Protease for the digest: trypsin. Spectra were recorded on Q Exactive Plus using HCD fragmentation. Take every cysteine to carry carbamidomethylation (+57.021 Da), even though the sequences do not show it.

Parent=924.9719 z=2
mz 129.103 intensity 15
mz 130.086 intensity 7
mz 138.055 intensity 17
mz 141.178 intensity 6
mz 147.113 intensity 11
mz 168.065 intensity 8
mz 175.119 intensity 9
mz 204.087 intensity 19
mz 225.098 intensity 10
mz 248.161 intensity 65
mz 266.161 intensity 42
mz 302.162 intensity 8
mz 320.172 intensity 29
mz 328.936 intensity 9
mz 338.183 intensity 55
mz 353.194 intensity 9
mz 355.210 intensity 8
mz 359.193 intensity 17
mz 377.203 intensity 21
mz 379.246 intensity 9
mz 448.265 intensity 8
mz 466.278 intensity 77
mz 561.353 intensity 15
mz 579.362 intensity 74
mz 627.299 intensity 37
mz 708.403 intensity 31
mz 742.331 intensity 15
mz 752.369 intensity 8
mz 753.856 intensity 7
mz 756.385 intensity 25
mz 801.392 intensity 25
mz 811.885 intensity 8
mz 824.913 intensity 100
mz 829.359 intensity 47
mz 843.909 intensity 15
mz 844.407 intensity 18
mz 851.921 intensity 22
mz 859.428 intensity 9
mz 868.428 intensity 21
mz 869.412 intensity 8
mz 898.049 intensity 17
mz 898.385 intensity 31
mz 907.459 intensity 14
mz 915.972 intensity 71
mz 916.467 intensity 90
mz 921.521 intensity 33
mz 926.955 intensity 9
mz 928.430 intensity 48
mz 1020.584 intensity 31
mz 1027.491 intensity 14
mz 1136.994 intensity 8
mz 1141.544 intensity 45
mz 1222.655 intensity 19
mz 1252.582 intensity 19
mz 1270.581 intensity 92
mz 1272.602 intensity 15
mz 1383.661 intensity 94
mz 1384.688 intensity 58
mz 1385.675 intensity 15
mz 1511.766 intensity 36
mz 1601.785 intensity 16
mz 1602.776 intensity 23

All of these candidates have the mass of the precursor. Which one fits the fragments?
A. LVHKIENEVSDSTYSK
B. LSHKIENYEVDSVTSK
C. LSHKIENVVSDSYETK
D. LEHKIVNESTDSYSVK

Choose C, LSHKIENVVSDSYETK. Per candidate, the matched b and y ions number 3 for A, 14 for B, 25 for C and 3 for D.

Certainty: almost certain
Identified fragments: 129.103 is y_1-H2O | 130.086 is y_1-NH3 | 147.113 is y_1 | 225.098 is internal SH | 248.161 is y_2 | 266.161 is internal HK | 320.172 is b_3-H2O | 338.183 is b_3 | 353.194 is internal SHK | 359.193 is y_3-H2O | 377.203 is y_3 | 379.246 is internal HKI | 448.265 is b_4-H2O | 466.278 is b_4 | 561.353 is b_5-H2O | 579.362 is b_5 | 627.299 is y_5 | 708.403 is b_6 | 742.331 is y_6 | 756.385 is y_13 2+ | 801.392 is b_14 2+ | 824.913 is y_14 2+ | 829.359 is y_7 | 851.921 is b_15 2+ | 859.428 is y_15-H2O 2+ | 868.428 is y_15 2+ | 915.972 is precursor-H2O 2+ | 916.467 is precursor-NH3 2+ | 921.521 is b_8 | 928.430 is y_8 | 1020.584 is b_9 | 1027.491 is y_9 | 1141.544 is y_10 | 1222.655 is b_11 | 1252.582 is y_11-H2O | 1270.581 is y_11 | 1383.661 is y_12 | 1511.766 is y_13 | 1601.785 is b_14 | 1602.776 is b_14 isotope